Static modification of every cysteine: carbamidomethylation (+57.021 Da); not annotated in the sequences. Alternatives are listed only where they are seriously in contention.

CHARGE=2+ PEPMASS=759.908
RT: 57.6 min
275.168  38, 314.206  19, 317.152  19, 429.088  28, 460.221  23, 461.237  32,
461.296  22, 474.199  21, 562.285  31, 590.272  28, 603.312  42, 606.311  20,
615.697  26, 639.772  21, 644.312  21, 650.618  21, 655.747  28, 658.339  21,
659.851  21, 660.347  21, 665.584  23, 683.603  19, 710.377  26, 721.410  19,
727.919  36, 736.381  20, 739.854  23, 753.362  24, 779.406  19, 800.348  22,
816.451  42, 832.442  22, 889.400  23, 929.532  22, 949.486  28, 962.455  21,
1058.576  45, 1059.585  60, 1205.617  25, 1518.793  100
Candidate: VTIM(ox)ELQTQLAQK (99%)
PTMs: oxidation on M4
Theoretical neutral mass: 1517.8123 Da
Bond coverage: 7 of 12
Protein match: Golgin A4 (GOLGA4, A0A3Q1N365)
Species: Bos taurus
Observed mass: 1517.801 Da
Interpreted peaks: y2 (275.168) | b3 (314.206) | b4 (461.237) | a5 (562.285) | b5 (590.272) | y10++ (603.312) | y11++ (659.851) | y11++ isotope (660.347) | y12++ (710.377) | y7 (816.451) | y8 (929.532) | y9 (1058.576) | y10 (1205.617)

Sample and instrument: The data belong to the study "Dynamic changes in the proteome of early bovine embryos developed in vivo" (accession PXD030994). Origin (species): Bos taurus. Experimental condition: strain: Holstein (donor dams); material: pooled embryos; setting: developed in vivo; time: blastocyst. Protease for the digest: trypsin. Instrument = timsTOF Pro.